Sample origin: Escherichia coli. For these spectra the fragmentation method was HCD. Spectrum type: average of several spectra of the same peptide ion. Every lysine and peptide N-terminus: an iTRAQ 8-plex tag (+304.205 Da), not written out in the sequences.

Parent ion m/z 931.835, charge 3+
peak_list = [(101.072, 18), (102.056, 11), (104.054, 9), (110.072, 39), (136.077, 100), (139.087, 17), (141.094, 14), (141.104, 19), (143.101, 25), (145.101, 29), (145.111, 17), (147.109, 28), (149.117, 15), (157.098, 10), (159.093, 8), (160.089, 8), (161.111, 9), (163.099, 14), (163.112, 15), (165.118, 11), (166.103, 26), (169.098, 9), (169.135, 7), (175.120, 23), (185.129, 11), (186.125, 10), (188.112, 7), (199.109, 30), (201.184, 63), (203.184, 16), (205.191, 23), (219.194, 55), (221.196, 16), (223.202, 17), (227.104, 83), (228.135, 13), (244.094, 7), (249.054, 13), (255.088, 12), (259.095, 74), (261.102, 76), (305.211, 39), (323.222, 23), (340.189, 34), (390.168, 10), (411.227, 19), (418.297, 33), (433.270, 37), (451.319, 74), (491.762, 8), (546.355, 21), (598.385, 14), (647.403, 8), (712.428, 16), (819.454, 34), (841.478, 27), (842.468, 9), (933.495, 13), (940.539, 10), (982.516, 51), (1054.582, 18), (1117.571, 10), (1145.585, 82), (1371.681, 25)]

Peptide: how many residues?
Number of residues: 19.

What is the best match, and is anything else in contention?
- QITGN(+0.98)YYPELAALNVENFK: 0.99

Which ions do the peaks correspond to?
* 101.072 = imm Q
* 102.056 = imm E
* 136.077 = imm Y
* 305.211 = tag ion
* 340.189 = int. PEL
* 390.168 = int. YPE
* 411.227 = int. PELA
* 433.270 = b1
* 451.319 = y1
* 546.355 = b2
* 598.385 = y2
* 647.403 = b3
* 712.428 = y3
* 819.454 = b5
* 841.478 = y4
* 842.468 = y4 M+1
* 940.539 = y5
* 982.516 = b6
* 1054.582 = y6
* 1117.571 = a7
* 1145.585 = b7
* 1371.681 = b9

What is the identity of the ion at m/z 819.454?
The ion at m/z 819.454 is b5, corresponding to the first 5 residues (QITGN), charge 1+.

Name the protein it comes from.
Outer membrane protein TolC (tolC, P02930), residues 206 to 224.

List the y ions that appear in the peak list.
y1, y2, y3, y4, y5 and y6.